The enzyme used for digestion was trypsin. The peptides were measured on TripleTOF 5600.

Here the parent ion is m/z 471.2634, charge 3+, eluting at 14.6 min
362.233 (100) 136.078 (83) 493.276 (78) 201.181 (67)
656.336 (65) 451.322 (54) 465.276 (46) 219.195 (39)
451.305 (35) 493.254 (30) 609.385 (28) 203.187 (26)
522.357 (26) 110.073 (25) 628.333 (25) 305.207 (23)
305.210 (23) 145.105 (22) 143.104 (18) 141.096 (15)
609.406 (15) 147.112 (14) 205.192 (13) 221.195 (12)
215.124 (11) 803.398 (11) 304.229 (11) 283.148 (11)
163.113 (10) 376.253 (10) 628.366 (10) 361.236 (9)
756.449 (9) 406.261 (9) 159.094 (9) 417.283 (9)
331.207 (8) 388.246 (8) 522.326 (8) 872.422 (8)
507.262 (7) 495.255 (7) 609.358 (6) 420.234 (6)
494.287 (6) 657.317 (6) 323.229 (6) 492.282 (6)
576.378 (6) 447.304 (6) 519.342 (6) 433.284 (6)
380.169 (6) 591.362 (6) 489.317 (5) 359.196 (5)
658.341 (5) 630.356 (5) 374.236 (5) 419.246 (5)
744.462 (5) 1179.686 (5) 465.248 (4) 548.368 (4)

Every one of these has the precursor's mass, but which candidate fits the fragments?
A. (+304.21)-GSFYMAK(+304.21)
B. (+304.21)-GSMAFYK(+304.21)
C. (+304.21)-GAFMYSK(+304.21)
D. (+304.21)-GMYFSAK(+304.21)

Pick D, (+304.21)-GMYFSAK(+304.21). Counting the matched b and y ions gives 3 for A, 2 for B, 2 for C and 8 for D.

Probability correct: 99%
Identified fragments:
451.322 → y1
522.357 → y2
609.385 → y3
756.449 → y4
362.233 → b1
493.276 → b2
656.336 → b3
803.398 → b4
872.422 → b5-H2O
465.276 → a2
628.333 → a3
136.078 → imm Y
305.210 → tag ion